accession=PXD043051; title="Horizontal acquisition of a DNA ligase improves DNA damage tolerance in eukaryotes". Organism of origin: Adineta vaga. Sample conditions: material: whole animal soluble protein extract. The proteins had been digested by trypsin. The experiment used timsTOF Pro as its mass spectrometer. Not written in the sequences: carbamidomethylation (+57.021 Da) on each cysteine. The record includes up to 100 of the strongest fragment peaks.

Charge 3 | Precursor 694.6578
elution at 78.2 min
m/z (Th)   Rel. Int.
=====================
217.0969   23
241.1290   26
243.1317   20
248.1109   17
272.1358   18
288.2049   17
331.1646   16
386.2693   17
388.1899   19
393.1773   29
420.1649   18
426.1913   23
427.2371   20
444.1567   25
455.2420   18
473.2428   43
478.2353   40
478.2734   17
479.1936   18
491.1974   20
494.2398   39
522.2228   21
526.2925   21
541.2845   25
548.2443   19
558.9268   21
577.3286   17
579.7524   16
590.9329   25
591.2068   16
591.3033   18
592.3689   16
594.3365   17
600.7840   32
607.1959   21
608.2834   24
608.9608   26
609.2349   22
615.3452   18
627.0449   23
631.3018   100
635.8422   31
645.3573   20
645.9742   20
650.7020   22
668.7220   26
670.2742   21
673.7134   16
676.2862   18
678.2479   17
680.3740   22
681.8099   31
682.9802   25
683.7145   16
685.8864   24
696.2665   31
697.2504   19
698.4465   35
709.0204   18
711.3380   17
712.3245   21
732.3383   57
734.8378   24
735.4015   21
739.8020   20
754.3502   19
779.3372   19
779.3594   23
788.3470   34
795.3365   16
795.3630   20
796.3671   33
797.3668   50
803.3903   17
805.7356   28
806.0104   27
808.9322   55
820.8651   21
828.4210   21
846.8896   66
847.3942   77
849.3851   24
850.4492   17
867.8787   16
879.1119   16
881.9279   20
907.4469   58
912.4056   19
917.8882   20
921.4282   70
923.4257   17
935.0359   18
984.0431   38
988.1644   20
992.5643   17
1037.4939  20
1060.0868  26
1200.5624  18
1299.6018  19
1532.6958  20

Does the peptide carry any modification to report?
No.

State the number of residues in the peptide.
16 residues long.

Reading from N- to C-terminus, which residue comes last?
Arginine, symbol R.

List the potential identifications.
ELFTQTYYELYHSMTR
ID confidence: 99%
Runners-up: nothing close

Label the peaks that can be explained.
y4 at 494.2398, y5 at 631.3018, y7 at 907.4469, y10^2+ at 681.8099, y11^2+ at 732.3383, y12^2+ at 796.3671, y13^2+ at 846.8896, b2 at 243.1317, b4-H2O at 473.2428, y13^2+ isotope at 847.3942

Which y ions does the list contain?
y4, y5, y7, y10, y11, y12 and y13.

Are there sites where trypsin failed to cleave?
Missed sites: 0.

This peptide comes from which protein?
Phosphodiesterase (EDS130_LOCUS30394, A0A815DQU0, Adineta ricciae), residues 259 to 274.

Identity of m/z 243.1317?
m/z 243.1317 = b2; the first 2 residues (EL), charge 1+.